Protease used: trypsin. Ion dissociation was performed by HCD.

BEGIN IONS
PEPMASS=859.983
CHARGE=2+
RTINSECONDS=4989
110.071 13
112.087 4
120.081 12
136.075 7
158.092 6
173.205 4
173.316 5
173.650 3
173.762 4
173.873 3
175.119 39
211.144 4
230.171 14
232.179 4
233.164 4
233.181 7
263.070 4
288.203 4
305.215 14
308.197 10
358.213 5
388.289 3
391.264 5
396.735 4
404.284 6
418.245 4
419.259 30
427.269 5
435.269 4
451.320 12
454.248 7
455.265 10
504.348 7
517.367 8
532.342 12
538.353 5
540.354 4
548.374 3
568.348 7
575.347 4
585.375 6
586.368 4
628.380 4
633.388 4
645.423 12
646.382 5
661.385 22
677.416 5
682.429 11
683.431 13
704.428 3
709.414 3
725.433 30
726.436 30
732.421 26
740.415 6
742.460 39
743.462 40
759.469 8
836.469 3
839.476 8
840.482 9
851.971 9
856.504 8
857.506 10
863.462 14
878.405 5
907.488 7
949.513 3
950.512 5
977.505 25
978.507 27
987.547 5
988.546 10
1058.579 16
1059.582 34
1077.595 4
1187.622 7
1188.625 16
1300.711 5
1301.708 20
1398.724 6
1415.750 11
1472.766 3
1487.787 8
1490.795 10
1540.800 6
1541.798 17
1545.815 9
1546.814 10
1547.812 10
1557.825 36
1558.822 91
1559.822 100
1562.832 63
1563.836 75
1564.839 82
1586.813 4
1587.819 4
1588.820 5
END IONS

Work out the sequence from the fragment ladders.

With m/z 859.983 and charge 2+, the precursor has a neutral mass of 1717.951 Da.

Starting from water plus a proton (19.018), the y series reads from the C-terminus:
y1 175.119: +156.101 = R
y2 288.203: +113.084 = L/I
y3 435.269: +147.066 = F
y? 742.460: +307.191 = a gap, left open
y? 856.504: +114.044 = N
y? 987.547: +131.043 = M
y? 1058.579: +71.032 = A
y? 1187.622: +129.043 = E
y? 1300.711: +113.089 = L/I
Gap from the last y ion to MH+: 418.25 = N with the terminal +304.21

b-ion series, N-terminus onward, starting at 1.007 (a proton):
b1 419.259: +418.252 = N with the terminal +304.21
b2 532.342: +113.083 = L/I
b3 661.385: +129.043 = E
b4 732.421: +71.036 = A
b5 863.462: +131.041 = M
b6 977.505: +114.043 = N

Putting the steps together: (tmtpro)-NLEAMN[307.191 Da]FLR. This is not a full sequence. Read L as L or I.

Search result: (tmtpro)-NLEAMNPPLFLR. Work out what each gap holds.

- PPL: calculated 307.190, observed 307.191
Its calculated mass is 1717.951 Da, and the precursor gives 1717.951.

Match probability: 0.99
Ions assigned: 112.09 [R-NH3 immonium], 120.08 [F immonium], 158.09 [y1-NH3], 175.12 [y1], 288.20 [y2], 305.22 [whole tag], 308.20 [internal PPL], 358.21 [internal PLF], 391.26 [a1], 418.25 [y3-NH3], 419.26 [b1], 435.27 [y3], 455.27 [internal PPLF], 504.35 [a2], 532.34 [b2], 568.35 [internal PPLFL], 628.38 [y5-NH3], 633.39 [a3], 661.39 [b3], 704.43 [a4], 725.43 [y6-NH3], 732.42 [b4], 742.46 [y6], 839.48 [y7-NH3], 856.50 [y7], 863.46 [b5], 949.51 [a6], 977.51 [b6], 978.51 [b6 13C], 987.55 [y8], 1058.58 [y9], 1187.62 [y10], 1300.71 [y11]